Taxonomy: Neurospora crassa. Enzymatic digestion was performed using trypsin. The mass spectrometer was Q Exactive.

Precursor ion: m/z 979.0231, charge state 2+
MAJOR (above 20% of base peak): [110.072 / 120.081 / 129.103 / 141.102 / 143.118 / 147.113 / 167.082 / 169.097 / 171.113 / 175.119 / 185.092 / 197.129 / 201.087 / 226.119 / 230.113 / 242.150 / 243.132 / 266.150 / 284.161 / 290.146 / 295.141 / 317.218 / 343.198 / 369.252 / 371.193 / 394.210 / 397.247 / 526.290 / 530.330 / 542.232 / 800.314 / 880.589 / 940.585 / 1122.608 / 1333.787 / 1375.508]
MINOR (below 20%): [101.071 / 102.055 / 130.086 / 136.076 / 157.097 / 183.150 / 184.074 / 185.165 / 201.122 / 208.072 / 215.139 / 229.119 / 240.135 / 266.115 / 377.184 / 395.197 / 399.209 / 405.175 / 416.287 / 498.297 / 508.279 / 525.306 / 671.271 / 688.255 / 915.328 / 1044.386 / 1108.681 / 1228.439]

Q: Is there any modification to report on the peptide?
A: Yes, report phosphorylation on S8.

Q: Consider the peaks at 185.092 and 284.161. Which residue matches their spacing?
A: Observed 99.069, residue mass 99.068, matched to valine (V).

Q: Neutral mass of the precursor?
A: In daltons, 1956.032, from (m/z − 1.00728) × 2.

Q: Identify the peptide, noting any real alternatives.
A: PSVLEPQS[+79.9663]VPTLVNVGLK (99%)

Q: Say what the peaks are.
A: 101.071: imm Q | 102.055: imm E | 129.103: y1-H2O | 130.086: y1-NH3 | 147.113: y1 | 157.097: a2 | 167.082: b2-H2O | 185.092: b2 | 266.150: b3-H2O | 284.161: b3 | 317.218: y3 | 369.252: a4 | 397.247: b4 | 416.287: y4 | 508.279: b5-H2O | 525.306: int PTLVN | 526.290: b5 | 530.330: y5 | 940.585: y9 | 1108.681: y11-H3PO4 | 1333.787: y13-H3PO4

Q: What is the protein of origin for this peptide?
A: Thiamine thiazole synthase (NCU06110, Q1K6I4), residues 3 to 20.

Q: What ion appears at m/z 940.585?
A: The peak at m/z 940.585 is assigned to y9, which represents the last 9 residues (PTLVNVGLK), charge 1+.

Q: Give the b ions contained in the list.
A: b2, b3, b4 and b5.

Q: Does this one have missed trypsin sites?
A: Missed sites: 0.